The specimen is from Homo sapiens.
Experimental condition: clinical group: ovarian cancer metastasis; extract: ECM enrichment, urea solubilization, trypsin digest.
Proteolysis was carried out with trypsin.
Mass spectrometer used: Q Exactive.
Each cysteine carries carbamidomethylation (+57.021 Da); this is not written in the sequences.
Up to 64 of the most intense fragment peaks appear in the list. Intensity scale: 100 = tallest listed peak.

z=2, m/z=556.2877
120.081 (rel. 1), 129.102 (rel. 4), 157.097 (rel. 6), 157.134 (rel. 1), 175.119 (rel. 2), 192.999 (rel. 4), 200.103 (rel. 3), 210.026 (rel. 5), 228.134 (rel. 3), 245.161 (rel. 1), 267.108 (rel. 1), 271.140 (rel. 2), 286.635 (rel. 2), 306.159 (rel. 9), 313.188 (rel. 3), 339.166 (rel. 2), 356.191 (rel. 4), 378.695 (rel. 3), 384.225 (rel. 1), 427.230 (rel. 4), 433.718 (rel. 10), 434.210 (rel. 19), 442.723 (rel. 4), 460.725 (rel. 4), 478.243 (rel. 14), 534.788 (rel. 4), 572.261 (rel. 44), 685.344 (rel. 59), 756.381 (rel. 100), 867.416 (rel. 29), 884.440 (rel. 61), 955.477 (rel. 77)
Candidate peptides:
1) [Carbamyl]-LAQALHEMR (0.80)
2) anything else (0.20)
Annotation:
120.081 (rel. 1) [?], 129.102 (rel. 4) [a1+], 157.097 (rel. 6) [b1+], 157.134 (rel. 1) [?], 175.119 (rel. 2) [y1+], 192.999 (rel. 4) [?], 200.103 (rel. 3) [internal AQ], 210.026 (rel. 5) [?], 228.134 (rel. 3) [b2+], 245.161 (rel. 1) [?], 267.108 (rel. 1) [internal HE], 271.140 (rel. 2) [internal AQA], 286.635 (rel. 2) [y4++], 306.159 (rel. 9) [y2+], 313.188 (rel. 3) [internal QAL], 339.166 (rel. 2) [b3-NH3+], 356.191 (rel. 4) [b3+], 378.695 (rel. 3) [y6++], 384.225 (rel. 1) [internal AQAL], 427.230 (rel. 4) [b4+], 433.718 (rel. 10) [y7-H2O++], 434.210 (rel. 19) [y7-NH3++], 442.723 (rel. 4) [y7++], 460.725 (rel. 4) [?], 478.243 (rel. 14) [y8++], 534.788 (rel. 4) [?], 572.261 (rel. 44) [y4+], 685.344 (rel. 59) [y5+], 756.381 (rel. 100) [y6+], 867.416 (rel. 29) [y7-NH3+], 884.440 (rel. 61) [y7+], 955.477 (rel. 77) [y8+]